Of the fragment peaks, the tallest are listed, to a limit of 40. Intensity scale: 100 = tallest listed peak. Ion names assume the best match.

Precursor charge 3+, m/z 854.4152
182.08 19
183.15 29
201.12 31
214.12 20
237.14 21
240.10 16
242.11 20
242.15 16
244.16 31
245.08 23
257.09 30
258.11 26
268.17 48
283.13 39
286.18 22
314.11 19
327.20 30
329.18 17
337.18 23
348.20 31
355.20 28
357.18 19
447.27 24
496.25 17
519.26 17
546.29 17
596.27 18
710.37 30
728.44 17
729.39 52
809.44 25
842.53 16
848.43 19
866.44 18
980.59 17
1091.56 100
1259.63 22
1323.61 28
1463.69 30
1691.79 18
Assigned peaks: 182.08 = y1 +Y; 283.13 = y2 +T; 519.26 = y4 +HV; 729.39 = y6 +PL; 866.44 = y7 +H; 1091.56 = y9 +PQ; 546.29 = y9^2; 1463.69 = y12 +DEQ; 1691.79 = y14 +EV; 848.43 = y7-18; 1323.61 = b12-18; 242.11 = internal SGP; 268.17 = internal GPL; 329.18 = internal SLQ; 348.20 = internal HPL; 355.20 = internal SGPL; 357.18 = internal QEV; 447.27 = internal PLHV; 710.37 = internal PQHPLH
Best match: WSGPLSLQEVDEQPQHPLHVTY isolated at M+1 (prob. 55%) / WSGPLSLQ[Deamidated]EVDEQPQHPLHVTY (prob. 30%)
A deamidated peptide is hard to tell from a heavier isotope of the unmodified one.
Measured neutral mass: 2560.224 Da (M+1 peak)

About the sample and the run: This sample is of Homo sapiens origin. Recorded for this sample: clinical group: rheumatoid arthritis; material: CD4+ T cells; treatment: tocilizumab; time: 4 months; method: LC-MS/MS Q Exactive. Fragmentation by HCD.